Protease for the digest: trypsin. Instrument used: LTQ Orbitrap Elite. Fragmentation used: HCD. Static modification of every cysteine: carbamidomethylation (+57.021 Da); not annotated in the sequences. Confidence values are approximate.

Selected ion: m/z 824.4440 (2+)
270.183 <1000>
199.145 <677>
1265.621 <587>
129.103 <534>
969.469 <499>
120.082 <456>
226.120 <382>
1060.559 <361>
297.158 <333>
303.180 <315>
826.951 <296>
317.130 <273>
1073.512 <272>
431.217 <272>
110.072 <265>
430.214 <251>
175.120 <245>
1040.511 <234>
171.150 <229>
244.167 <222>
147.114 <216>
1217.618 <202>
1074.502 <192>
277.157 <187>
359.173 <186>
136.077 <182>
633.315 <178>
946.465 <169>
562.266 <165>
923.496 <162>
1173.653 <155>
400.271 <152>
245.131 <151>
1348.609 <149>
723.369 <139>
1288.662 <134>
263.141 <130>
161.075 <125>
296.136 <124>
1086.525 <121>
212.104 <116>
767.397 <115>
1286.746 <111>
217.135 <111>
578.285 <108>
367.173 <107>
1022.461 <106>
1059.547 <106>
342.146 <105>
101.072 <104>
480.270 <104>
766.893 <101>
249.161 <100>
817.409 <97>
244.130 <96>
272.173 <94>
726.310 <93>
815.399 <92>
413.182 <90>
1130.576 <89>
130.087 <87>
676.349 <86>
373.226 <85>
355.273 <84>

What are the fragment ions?
- 147.114: y1 +K
- 244.167: y2 +P
- 815.399: y7
- 969.469: y9 +PG
- 1040.511: y10 +A
- 1265.621: y12 +PQ
- 633.315: y12++
- 199.145: b2 +VV
- 270.183: b3 +A
- 129.103: y1-H2O
- 130.087: y1-NH3
- 171.150: a2
- 226.120: APG internal
- 297.158: PQA internal
- 101.072: imm. Q

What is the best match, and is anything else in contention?
#1 VVALPQAPGEENQAPK (0.99)

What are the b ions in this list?
b2 and b3.